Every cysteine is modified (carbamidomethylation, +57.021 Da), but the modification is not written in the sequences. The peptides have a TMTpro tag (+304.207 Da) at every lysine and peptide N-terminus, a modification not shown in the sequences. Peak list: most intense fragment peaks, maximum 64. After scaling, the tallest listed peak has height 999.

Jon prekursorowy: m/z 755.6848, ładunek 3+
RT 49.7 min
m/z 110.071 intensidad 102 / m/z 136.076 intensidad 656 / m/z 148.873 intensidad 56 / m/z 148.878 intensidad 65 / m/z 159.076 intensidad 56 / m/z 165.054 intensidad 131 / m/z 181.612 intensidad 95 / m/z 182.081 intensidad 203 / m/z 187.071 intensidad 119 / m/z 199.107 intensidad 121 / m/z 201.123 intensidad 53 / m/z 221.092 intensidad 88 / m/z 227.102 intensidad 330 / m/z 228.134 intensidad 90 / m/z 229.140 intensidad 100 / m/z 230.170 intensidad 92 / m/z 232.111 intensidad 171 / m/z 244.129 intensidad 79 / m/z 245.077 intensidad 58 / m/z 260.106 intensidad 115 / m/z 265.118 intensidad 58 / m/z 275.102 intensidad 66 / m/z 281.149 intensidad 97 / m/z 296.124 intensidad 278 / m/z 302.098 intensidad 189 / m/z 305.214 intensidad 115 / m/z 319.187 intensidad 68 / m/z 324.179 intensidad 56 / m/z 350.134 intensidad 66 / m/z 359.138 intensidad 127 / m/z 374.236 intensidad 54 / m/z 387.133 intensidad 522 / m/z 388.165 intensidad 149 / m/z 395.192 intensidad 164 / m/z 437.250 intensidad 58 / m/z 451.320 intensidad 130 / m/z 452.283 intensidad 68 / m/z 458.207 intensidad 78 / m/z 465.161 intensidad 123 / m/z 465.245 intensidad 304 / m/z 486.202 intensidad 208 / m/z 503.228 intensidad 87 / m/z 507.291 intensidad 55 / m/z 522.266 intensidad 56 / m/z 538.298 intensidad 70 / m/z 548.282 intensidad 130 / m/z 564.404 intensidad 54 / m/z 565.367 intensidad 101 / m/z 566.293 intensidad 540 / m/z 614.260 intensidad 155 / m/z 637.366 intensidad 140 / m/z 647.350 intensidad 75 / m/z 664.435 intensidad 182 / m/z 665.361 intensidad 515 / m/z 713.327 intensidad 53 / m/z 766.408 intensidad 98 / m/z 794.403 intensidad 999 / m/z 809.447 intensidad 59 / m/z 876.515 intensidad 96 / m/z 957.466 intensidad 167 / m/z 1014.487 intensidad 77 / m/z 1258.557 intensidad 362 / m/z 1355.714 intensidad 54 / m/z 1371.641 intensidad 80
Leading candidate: CTVEYGEDLPECVQVY
Match confidence: near certain
Modifications: only the fixed ones | Molecular formula: C92[13C]7H150N20[15N]2O34S2 | Calculated monoisotopic mass: 2264.0302 Da | Precursor error: +1.1 ppm | Matched intensity: 74% | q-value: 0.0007 | Protein: DNA (cytosine-5)-methyltransferase 1 (DNMT1, P26358) | Position in protein: 1060-1075 | Observed mass: 2264.033 Da | Stretches of unproven order: E7-D8, P10-Q14
Peak labels: 136.076 [imm(Y)], 159.076 [int. GE-CO], 182.081 [y1], 187.071 [int. GE], 199.107 [int. PE-CO], 201.123 [int. TV], 221.092 [int. YG], 227.102 [int. PE], 228.134 [int. VQ], 232.111 [int. CV-CO], 245.077 [int. ED], 260.106 [int. CV], 281.149 [y2], 302.098 [int. GED], 305.214 [whole tag], 350.134 [int. EYG], 387.133 [int. PEC], 388.165 [int. CVQ], 437.250 [a1], 465.161 [int. YGED], 465.245 [b1], 486.202 [int. PECV], 538.298 [a2], 548.282 [b2-H2O], 566.293 [b2], 614.260 [int. PECVQ], 637.366 [a3], 647.350 [b3-H2O], 665.361 [b3], 713.327 [int. PECVQV], 766.408 [a4], 794.403 [b4], 957.466 [b5], 1014.487 [b6], 1258.557 [b8], 1371.641 [b9]

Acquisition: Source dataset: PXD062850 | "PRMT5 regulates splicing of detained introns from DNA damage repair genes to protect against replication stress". The sample material stems from Homo sapiens. Sample conditions: material: Merkel cell carcinoma cells. Proteins were proteolysed with trypsin. Instrument used: Orbitrap Eclipse. Fragmentation used: HCD.